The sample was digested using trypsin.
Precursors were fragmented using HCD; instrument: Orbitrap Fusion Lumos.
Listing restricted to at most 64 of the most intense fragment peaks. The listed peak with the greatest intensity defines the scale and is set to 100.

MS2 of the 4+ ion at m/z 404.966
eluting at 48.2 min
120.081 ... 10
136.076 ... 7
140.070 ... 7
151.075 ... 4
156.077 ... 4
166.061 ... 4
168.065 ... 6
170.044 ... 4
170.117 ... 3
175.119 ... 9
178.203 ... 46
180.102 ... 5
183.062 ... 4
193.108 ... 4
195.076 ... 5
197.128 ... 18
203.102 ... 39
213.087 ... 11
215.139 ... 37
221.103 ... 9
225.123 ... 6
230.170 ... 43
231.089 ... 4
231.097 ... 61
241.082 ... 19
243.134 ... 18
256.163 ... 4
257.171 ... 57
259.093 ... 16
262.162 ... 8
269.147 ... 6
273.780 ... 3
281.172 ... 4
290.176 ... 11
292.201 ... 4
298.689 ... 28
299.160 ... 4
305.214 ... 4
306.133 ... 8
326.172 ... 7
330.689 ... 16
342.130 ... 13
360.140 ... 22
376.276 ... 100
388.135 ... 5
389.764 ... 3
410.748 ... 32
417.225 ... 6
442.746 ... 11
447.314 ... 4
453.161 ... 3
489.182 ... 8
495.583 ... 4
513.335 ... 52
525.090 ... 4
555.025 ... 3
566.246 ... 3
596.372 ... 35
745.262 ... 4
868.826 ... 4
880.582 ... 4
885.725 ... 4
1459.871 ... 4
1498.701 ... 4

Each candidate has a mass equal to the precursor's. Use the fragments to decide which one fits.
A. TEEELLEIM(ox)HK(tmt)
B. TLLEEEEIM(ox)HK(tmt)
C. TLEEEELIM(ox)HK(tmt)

The answer is TEEELLEIM(ox)HK(tmt), option A. Matches (b and y ions) = 7 for A, 5 for B and 5 for C.

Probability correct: 99%
Assigned peaks: 203.102 [a2], 213.087 [b2-H2O], 215.139 [int EL-CO], 225.123 [int EL-H2O], 230.170 [cleaved tag], 231.097 [b2], 241.082 [int EE-H2O], 243.134 [int EL], 257.171 [y2++], 259.093 [int EE], 298.689 [y3-CH4SO++], 330.689 [y3++], 342.130 [b3-H2O], 360.140 [b3], 376.276 [y1], 388.135 [int EEE], 442.746 [y5-H2O++], 489.182 [b4], 513.335 [y2], 596.372 [y3-CH4SO]